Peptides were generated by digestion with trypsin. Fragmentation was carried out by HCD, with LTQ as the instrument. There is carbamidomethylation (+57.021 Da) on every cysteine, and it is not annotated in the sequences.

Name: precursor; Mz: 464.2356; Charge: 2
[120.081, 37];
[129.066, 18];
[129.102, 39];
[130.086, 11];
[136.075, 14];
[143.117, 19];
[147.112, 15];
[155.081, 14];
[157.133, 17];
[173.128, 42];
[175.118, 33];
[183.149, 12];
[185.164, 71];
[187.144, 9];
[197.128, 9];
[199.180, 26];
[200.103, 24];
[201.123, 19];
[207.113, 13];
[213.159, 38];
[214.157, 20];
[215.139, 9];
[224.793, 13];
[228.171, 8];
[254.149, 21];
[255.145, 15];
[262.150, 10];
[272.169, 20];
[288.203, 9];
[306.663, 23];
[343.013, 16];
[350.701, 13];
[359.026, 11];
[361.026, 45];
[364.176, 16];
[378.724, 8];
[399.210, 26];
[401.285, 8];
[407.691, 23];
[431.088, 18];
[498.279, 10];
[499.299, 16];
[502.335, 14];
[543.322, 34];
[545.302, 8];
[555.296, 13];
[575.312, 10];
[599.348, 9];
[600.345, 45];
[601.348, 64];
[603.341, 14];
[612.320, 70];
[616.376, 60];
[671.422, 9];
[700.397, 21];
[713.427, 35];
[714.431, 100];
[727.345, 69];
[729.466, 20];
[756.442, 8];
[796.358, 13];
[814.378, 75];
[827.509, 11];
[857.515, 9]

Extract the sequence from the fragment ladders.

Given a precursor m/z of 464.2356 and a charge of 2+, the neutral mass equals 926.457 Da.

y ions: C-terminus first, starting mass water plus a proton (19.018):
y1 175.118: +156.100 = R
y2 262.150: +87.032 = S
y3 399.210: +137.060 = H
y4 498.279: +99.069 = V
y5 555.296: +57.017 = G
y6 612.320: +57.024 = G
y7 727.345: +115.025 = D
y8 814.378: +87.033 = S
The whole peptide (MH+) lies 113.09 above the last y ion, matching L/I

The peptide that matches is LSDGGVHSR, with a calculated mass of 926.457 Da. These steps cannot tell L from I.

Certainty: 99%
Annotated peaks: 173.128 (a2), 175.118 (y1), 201.123 (b2), 262.150 (y2), 306.663 (y6²⁺), 364.176 (y7²⁺), 399.210 (y3), 407.691 (y8²⁺), 498.279 (y4), 555.296 (y5), 612.320 (y6), 727.345 (y7), 814.378 (y8)